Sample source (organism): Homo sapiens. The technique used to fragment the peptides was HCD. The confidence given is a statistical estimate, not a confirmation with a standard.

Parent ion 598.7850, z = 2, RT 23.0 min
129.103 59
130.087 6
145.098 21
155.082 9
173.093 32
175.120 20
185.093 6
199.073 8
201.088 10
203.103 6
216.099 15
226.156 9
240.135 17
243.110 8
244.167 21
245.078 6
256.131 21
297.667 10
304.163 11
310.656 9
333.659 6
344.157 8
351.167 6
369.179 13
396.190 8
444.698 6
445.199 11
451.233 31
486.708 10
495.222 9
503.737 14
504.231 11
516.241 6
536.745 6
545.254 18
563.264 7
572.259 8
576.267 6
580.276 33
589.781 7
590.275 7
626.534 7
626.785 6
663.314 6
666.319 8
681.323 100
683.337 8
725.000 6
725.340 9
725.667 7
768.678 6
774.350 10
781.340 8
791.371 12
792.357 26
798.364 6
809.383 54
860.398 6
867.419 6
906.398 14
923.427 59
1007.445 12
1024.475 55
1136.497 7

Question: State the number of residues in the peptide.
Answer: 10 amino acid residues.

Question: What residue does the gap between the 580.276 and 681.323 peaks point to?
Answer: A difference of 101.047 is observed; it matches threonine (T), residue mass 101.048.

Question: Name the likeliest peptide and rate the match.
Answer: ATTNQTEFER - secure, 99%

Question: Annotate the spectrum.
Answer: 175.120 [y1+] | 304.163 [y2+] | 451.233 [y3+] | 580.276 [y4+] | 681.323 [y5+] | 809.383 [y6+] | 923.427 [y7+] | 1024.475 [y8+] | 563.264 [y9++] | 173.093 [b2+] | 516.241 [b5+] | 663.314 [y5-H2O+] | 791.371 [y6-H2O+] | 792.357 [y6-NH3+] | 396.190 [y6-H2O++] | 906.398 [y7-NH3+] | 1007.445 [y8-NH3+] | 503.737 [y8-H2O++] | 504.231 [y8-NH3++] | 155.082 [b2-H2O+] | 256.131 [b3-H2O+] | 145.098 [a2+] | 589.781 [precursor-H2O++] | 590.275 [precursor-NH3++] | 185.093 [int(TT-H2O)] | 203.103 [int(TT)] | 216.099 [int(TN)] | 243.110 [int(NQ)] | 344.157 [int(TNQ)]

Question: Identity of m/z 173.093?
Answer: The peak at m/z 173.093 comes from b2+, that is, the first 2 residues (AT), charge 1+.

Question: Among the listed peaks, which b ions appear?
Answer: b2 and b5.

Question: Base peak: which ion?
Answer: Assignment for m/z 681.323: y5+, i.e. the last 5 residues (TEFER), charge 1+.